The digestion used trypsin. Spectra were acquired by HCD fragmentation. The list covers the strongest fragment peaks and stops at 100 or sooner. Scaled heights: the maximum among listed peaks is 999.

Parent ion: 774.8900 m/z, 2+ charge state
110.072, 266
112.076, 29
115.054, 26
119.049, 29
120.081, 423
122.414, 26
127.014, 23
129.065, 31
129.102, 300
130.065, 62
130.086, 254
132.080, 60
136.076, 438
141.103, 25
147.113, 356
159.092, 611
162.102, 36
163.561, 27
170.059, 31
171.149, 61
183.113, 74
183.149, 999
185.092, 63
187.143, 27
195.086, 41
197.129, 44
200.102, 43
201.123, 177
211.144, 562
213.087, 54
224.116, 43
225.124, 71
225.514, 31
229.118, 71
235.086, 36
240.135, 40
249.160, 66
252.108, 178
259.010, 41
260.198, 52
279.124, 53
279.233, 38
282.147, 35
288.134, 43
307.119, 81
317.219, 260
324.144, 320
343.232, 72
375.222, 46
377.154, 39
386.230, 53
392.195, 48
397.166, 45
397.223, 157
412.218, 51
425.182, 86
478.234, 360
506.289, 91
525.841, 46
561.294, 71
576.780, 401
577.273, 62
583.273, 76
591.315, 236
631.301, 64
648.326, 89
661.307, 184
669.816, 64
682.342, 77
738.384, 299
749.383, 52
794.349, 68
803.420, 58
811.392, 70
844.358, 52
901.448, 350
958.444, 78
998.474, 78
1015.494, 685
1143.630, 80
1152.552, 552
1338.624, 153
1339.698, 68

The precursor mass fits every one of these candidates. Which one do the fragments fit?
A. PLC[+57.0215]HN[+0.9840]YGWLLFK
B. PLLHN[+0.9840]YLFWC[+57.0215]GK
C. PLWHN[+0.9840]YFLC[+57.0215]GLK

C: PLWHN[+0.9840]YFLC[+57.0215]GLK. Tally of matched b and y ions: 4 for A, 4 for B and 10 for C.

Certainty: 95%
Ion assignments:
110.072 → imm. H
120.081 → imm. F
129.102 → y1-H2O
130.086 → y1-NH3
136.076 → imm. Y
147.113 → y1
159.092 → imm. W
183.149 → a2
211.144 → b2
260.198 → y2
317.219 → y3
324.144 → internal WH
397.223 → b3
576.780 → y9^2
631.301 → b5-H2O
661.307 → y10-NH3^2
669.816 → y10^2
998.474 → y8-NH3
1015.494 → y8
1152.552 → y9
1338.624 → y10